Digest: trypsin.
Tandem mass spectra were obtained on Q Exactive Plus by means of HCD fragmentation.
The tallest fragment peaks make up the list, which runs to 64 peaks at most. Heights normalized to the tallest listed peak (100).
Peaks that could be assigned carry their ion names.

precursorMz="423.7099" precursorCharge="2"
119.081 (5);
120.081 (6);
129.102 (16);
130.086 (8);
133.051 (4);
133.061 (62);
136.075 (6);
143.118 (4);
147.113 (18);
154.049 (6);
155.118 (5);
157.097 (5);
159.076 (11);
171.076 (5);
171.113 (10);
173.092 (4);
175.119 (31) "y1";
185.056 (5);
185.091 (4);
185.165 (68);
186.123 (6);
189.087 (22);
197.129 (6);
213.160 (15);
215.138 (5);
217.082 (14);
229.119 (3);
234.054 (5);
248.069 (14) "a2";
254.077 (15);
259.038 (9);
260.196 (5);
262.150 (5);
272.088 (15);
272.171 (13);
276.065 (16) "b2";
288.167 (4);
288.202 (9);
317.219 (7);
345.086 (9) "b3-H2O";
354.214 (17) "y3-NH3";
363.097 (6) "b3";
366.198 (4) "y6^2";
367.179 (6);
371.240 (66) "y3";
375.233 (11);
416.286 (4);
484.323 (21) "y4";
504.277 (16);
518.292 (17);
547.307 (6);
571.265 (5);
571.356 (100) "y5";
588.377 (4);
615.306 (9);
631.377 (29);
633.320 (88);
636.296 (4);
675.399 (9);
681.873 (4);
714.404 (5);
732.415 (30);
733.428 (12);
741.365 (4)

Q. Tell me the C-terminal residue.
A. Arginine (R).

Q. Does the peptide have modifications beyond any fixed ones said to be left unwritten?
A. Yes, this peptide carries carbamidomethylation on C2.

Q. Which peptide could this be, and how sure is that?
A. DC[+57.0215]SLPVR (prob. 0.99)

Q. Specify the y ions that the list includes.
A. y1, y3, y4, y5 and y6.

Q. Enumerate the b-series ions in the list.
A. b2 and b3.

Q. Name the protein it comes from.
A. ATP phosphoribosyltransferase (AXG93_1468s1020, A0A176W443), residues 119 to 125 (shared; other genes: 1).

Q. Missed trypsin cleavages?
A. The peptide contains none.